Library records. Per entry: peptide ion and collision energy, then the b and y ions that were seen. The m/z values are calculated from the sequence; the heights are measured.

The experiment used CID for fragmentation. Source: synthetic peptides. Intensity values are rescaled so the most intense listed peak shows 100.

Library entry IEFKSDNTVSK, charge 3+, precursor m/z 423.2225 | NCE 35
513.267; 100 y9 2+
577.788; 58 y10 2+
243.134; 25 b2
548.304; 13 y5
750.363; 10 y7
417.703; 4 b7 2+
439.733; 4 y8 2+
333.213; 3 y3
390.202; 3 b3
434.261; 2 y4
360.682; 2 b6 2+
234.145; 2 y2
561.277; 2 b10 2+
517.761; 1 b9 2+
468.227; 1 b8 2+
147.113; 1 y1
217.634; 1 y4 2+
663.331; 1 y6
375.685; 1 y7 2+
935.447; 1 b8
518.297; 1 b4
834.399; 1 b7
605.329; 1 b5
878.458; 1 y8
259.652; 1 b4 2+
720.356; 1 b6
332.169; 1 y6 2+
303.168; 1 b5 2+
167.110; 1 y3 2+

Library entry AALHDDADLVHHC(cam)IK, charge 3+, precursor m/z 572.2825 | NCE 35
730.341; 100 y12 2+
661.812; 66 y11 2+
453.753; 61 y7 2+
809.342; 40 b8
694.315; 38 b7
694.345; 38 y5
784.867; 37 b14 2+
347.661; 35 b7 2+
347.676; 35 y5 2+
557.286; 34 y4
786.883; 29 y13 2+
546.785; 22 y9 2+
728.325; 19 b13 2+
1021.495; 19 b10
1021.525; 19 y8
922.427; 18 b9
604.298; 15 y10 2+
793.414; 12 y6
623.278; 11 b6
420.228; 9 y3
393.224; 8 b4
508.251; 7 b5
648.310; 5 b12 2+
397.211; 5 y6 2+
461.717; 3 b9 2+
906.498; 2 y7
579.781; 2 b11 2+
511.251; 2 b10 2+
511.266; 2 y8 2+
1158.554; 2 b11
260.197; 2 y2
256.166; 1 b3
405.175; 1 b8 2+
279.147; 1 y4 2+
1092.562; 1 y9
1207.589; 1 y10
1322.616; 1 y11
822.402; 1 y14 2+
312.143; 1 b6 2+
1295.613; 1 b12
197.116; 1 b4 2+

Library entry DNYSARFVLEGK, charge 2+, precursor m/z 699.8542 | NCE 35
642.341; 100 y11 2+
1195.574; 75 b10
1066.532; 38 b9
953.448; 38 b8
446.261; 20 y4
1006.568; 16 y9
1252.596; 13 b11
204.134; 12 y2
585.319; 11 y10 2+
333.177; 7 y3
692.398; 7 y6
919.536; 6 y8
1169.631; 5 y10
230.077; 5 b2
545.329; 5 y5
707.311; 5 b6
854.379; 5 b7
848.499; 4 y7
503.788; 4 y9 2+
393.140; 3 b3
533.769; 1 b9 2+
480.173; 1 b4
551.210; 1 b5
477.227; 1 b8 2+
460.272; 1 y8 2+

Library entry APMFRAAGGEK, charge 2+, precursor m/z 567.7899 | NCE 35
532.271; 100 y10 2+
532.273; 100 y6
988.467; 32 b10
835.442; 15 y8
745.381; 15 b7
483.745; 14 y9 2+
966.483; 14 y9
390.198; 10 y4
859.424; 9 b9
802.403; 6 b8
603.307; 6 b5
494.737; 6 b10 2+
688.374; 6 y7
461.235; 5 y5
674.344; 5 b6
333.177; 3 y3
418.225; 3 y8 2+
447.206; 2 b4
1063.535; 2 y10
276.155; 2 y2
300.138; 1 b3
169.097; 1 b2
231.121; 1 y5 2+
373.194; 1 b7 2+
302.157; 1 b5 2+

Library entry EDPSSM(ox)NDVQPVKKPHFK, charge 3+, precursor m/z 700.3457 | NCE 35
927.980; 100 y16 2+
792.422; 86 y13 2+
718.904; 79 y12 2+
835.938; 68 y14 2+
490.806; 52 y8 2+
656.388; 39 y5
604.369; 32 y10 2+
879.454; 26 y15 2+
661.883; 23 y11 2+
528.293; 14 y4
976.962; 13 b17 2+
554.835; 13 y9 2+
784.483; 13 y6
516.194; 9 b5
980.604; 7 y8
892.299; 7 b8
883.551; 6 y7
392.745; 6 y6 2+
786.372; 6 b14 2+
903.428; 4 b16 2+
985.494; 4 y17 2+
245.077; 4 b2
1119.426; 4 b10
442.279; 3 y7 2+
429.162; 3 b4
294.181; 3 y2
328.698; 3 y5 2+
991.367; 3 b9
777.272; 3 b7
342.130; 3 b3
431.240; 2 y3
722.325; 2 b13 2+
1108.663; 2 y9
1315.547; 1 b12
1207.731; 1 y10
216.124; 1 y3 2+
1322.758; 1 y11
264.650; 1 y4 2+
1436.801; 1 y12
1216.479; 1 b11

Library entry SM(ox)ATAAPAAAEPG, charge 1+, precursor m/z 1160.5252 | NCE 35
988.440; 100 b11
612.299; 18 y7
859.398; 16 b10
788.361; 8 b9
683.336; 5 y8
717.324; 3 b8
926.458; 2 y11
1085.493; 2 b12
754.373; 2 y9
549.234; 2 b6
646.286; 1 b7
855.421; 1 y10
478.197; 1 b5
444.209; 1 y5
373.172; 1 y4
1073.493; 1 y12
515.246; 1 y6

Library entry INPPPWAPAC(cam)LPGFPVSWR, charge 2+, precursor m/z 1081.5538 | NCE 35
1386.699; 100 y12
945.494; 47 y8
919.464; 32 y16 2+
644.352; 30 y5
1218.609; 23 y10
776.409; 17 b7
870.938; 17 y15 2+
1217.614; 16 b11
1457.736; 15 y13
645.327; 14 y11 2+
1518.756; 13 b14
1058.578; 8 y9
1740.868; 7 y15
705.372; 6 b6
1837.921; 6 y16
448.230; 5 y3
791.420; 4 y6
1104.530; 3 b10
944.499; 3 b9
1714.877; 3 b16
873.462; 3 b8
848.441; 2 y7
729.372; 2 y13 2+
422.240; 2 b4
822.411; 2 y14 2+
547.299; 1 y4
1643.815; 1 y14
1289.646; 1 y11
361.198; 1 y2
1314.666; 1 b12
1801.909; 1 b17
693.853; 1 y12 2+
1371.688; 1 b13
1987.989; 1 b18
1934.973; 1 y17
519.293; 1 b5
1615.809; 1 b15
325.187; 1 b3

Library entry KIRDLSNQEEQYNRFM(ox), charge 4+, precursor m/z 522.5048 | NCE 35
671.341; 100 b11 2+
592.299; 68 b14 3+
607.312; 56 b10 2+
513.314; 50 b4
583.266; 48 y4
641.322; 42 b15 3+
746.329; 34 y5
542.791; 33 b9 2+
502.219; 30 y7 2+
502.251; 30 b12 3+
447.897; 26 b11 3+
615.944; 21 y14 3+
478.270; 21 b8 2+
405.211; 18 b10 3+
469.223; 16 y3
313.122; 16 y2
373.668; 16 y5 2+
437.697; 12 y6 2+
357.219; 11 b6 2+
166.053; 9 y1
653.639; 9 y15 3+
540.266; 7 b13 3+
630.769; 6 y9 2+
414.240; 6 b7 2+
566.740; 6 y8 2+
874.388; 5 y6
242.186; 5 b2
292.136; 4 y4 2+
626.398; 4 b5
752.873; 4 b12 2+
362.196; 3 b9 3+
687.791; 3 y10 2+
809.895; 2 b13 2+
276.496; 1 b7 3+
235.115; 1 y3 2+
731.307; 1 y11 2+
827.473; 1 b7
257.161; 1 b4 2+
713.430; 1 b6
1003.430; 1 y7
398.287; 1 b3
238.482; 1 b6 3+
845.362; 1 y13 2+
955.532; 1 b8
171.776; 1 b4 3+
961.479; 1 b15 2+
923.413; 1 y14 2+
1213.617; 1 b10

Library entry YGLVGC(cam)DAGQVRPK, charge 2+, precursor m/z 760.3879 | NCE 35
1087.531; 100 y10
627.394; 35 y5
684.415; 30 y6
870.479; 27 y8
593.803; 26 y11 2+
334.176; 22 b3
1276.610; 22 b12
1030.510; 21 y9
678.856; 17 y13 2+
400.267; 17 y3
650.297; 14 b6
650.346; 14 y12 2+
1186.600; 14 y11
499.335; 13 y4
755.452; 9 y7
1120.509; 7 b11
433.245; 6 b4
244.166; 5 y2
765.324; 5 b7
1021.441; 5 b10
638.809; 5 b12 2+
221.092; 4 b2
515.759; 3 y9 2+
490.266; 3 b5
836.361; 2 b8
687.335; 1 b13 2+
893.382; 1 b9
378.230; 1 y7 2+
435.743; 1 y8 2+
1299.684; 1 y12
1356.705; 1 y13
1373.663; 1 b13

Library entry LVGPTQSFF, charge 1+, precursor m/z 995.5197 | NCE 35
783.367; 100 y7
830.441; 40 b8
726.346; 16 y6
596.340; 14 b6
683.372; 10 b7
528.245; 4 y4
882.436; 4 y8
629.293; 1 y5
313.155; 1 y2
468.282; 1 b5
400.187; 1 y3
367.234; 1 b4